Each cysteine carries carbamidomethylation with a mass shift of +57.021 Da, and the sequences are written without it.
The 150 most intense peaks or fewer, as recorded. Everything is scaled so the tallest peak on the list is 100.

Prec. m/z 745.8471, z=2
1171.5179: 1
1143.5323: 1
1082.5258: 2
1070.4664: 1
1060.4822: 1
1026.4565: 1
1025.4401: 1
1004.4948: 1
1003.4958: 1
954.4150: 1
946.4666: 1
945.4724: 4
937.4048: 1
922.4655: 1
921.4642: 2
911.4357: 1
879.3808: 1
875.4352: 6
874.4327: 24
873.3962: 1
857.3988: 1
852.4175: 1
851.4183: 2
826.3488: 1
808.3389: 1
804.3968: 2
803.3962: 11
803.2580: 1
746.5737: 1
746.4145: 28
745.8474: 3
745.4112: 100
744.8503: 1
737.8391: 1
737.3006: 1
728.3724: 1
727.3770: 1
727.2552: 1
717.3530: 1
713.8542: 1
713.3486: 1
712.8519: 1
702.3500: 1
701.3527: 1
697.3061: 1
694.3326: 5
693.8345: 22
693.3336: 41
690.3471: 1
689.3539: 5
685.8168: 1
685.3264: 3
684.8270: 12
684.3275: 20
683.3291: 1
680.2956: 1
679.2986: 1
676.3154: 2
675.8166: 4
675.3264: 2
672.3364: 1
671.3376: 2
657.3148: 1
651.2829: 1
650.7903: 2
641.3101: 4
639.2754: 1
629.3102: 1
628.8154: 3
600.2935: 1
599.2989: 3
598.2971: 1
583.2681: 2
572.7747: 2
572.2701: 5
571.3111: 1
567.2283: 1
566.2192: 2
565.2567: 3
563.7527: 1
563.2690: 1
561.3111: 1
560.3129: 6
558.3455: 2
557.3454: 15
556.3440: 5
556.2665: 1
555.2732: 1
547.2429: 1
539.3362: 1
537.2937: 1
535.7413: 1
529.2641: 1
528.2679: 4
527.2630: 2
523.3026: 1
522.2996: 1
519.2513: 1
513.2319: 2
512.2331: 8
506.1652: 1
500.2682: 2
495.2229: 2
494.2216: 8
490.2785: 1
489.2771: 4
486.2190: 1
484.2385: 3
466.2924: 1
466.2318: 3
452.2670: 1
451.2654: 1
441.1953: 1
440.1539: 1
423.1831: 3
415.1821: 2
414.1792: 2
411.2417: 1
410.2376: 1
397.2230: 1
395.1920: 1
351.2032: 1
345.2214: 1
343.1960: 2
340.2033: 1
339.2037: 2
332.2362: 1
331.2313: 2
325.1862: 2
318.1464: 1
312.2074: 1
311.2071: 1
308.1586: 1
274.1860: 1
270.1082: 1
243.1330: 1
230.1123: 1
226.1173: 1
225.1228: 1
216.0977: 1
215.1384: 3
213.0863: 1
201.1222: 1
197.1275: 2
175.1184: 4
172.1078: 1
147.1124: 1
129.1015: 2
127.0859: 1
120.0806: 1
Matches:
  GELMDAANEAGSAVR | almost certain
Mods: none | Elemental formula: C59H99N19O24S | Precursor error: -2.3 ppm | Share of listed intensity explained: 15% | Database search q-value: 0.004 | Neutral mass: 1489.680 Da | Specificity: one end was not made by the enzyme | Order not fixed by the main ion series: G1-D5, G11-S12
Annotation:
y1: 175.1184
internal AGS: 216.0977
y2: 274.1860
y3: 345.2214
y5: 489.2771
y5 M+1: 490.2785
y6: 560.3129
y6 M+1: 561.3111
y7-H2O: 671.3376
y7-H2O M+1: 672.3364
y7: 689.3539
prec²⁺: 745.8474
y8: 803.3962
y8 M+1: 804.3968
y9-NH3: 857.3988
y9: 874.4327
y9 M+1: 875.4352
y10: 945.4724

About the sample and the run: Recorded for this sample: organism: Synechococcus; treatment: cyanophage infection. Protein digestion was performed with trypsin. The fragmentation method was HCD, and the measurements were made on Q Exactive.